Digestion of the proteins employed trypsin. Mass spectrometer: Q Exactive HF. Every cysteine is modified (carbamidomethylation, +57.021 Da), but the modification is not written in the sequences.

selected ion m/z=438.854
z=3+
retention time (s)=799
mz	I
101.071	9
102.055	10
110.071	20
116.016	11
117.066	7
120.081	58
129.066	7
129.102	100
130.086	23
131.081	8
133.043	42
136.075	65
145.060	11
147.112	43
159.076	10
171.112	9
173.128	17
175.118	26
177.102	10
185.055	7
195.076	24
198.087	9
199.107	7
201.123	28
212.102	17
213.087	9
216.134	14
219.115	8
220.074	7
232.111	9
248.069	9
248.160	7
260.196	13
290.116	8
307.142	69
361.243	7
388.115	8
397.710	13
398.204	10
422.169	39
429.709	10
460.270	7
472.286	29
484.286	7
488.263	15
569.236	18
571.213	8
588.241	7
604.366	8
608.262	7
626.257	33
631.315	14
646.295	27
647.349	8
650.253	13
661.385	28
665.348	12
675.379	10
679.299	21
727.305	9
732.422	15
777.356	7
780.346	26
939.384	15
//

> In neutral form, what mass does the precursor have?
The value is 1313.540 Da, the product of (m/z − 1.00728) and 3.

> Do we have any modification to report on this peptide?
The answer is no.

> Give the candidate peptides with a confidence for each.
CSKPDTGFDCK - near certain

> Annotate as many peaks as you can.
y1 147.112
y2 307.142
y3 422.169
y4 569.236
y5 626.257
y6 727.305
y8 939.384
b2 248.069
b5 588.241
y1-18 129.102
y1-17 130.086
y2-17 290.116
b5-17 571.213
a1 133.043
a2 220.074
Imm-F 120.081

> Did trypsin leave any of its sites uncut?
Zero missed sites.

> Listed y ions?
y1, y2, y3, y4, y5, y6 and y8.

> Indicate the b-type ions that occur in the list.
b2 and b5.